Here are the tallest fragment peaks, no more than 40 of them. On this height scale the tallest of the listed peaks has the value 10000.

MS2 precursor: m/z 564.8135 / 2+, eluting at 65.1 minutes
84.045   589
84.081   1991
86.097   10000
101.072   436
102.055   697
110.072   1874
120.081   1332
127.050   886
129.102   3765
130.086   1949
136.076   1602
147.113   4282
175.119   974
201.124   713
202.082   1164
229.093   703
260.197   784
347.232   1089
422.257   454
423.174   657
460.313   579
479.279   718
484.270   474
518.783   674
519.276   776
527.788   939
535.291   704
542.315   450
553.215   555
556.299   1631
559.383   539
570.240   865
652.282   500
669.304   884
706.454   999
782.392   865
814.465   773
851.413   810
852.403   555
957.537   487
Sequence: [+57.0215]-NGGHFVISIK (fair); alternatively NGGH[+57.0215]FVISIK (speculative)
Protein match: rRNA 2'-O-methyltransferase fibrillarin (FBL, P22087)
Residues: 256-265
Neutral mass: 1127.612 Da
Fragment ions for the leading candidate:
84.045   589 ?
84.081   1991 Imm-K-NH3
86.097   10000 Imm-L/I
101.072   436 ?
102.055   697 ?
110.072   1874 Imm-H
120.081   1332 Imm-F
127.050   886 ?
129.102   3765 y1-H2O
130.086   1949 y1-NH3
136.076   1602 ?
147.113   4282 y1
175.119   974 ?
201.124   713 internal IS
202.082   1164 ?
229.093   703 b2
260.197   784 y2
347.232   1089 y3
422.257   454 y7^2+
423.174   657 b4
460.313   579 y4
479.279   718 y9^2+
484.270   474 ?
518.783   674 ?
519.276   776 ?
527.788   939 ?
535.291   704 ?
542.315   450 ?
553.215   555 b5-NH3
556.299   1631 precursor-NH3^2+
559.383   539 y5
570.240   865 b5
652.282   500 b6-NH3
669.304   884 b6
706.454   999 y6
782.392   865 b7
814.465   773 ?
851.413   810 b8-H2O
852.403   555 b8-NH3
957.537   487 y9

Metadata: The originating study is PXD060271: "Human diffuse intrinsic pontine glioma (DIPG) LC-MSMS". Sample: Homo sapiens. Experimental condition: material: cells; extract: anti-Flag immunoprecipitation. Digestion of the proteins employed trypsin. Peptides were fragmented with HCD and the spectra were recorded on Q Exactive HF.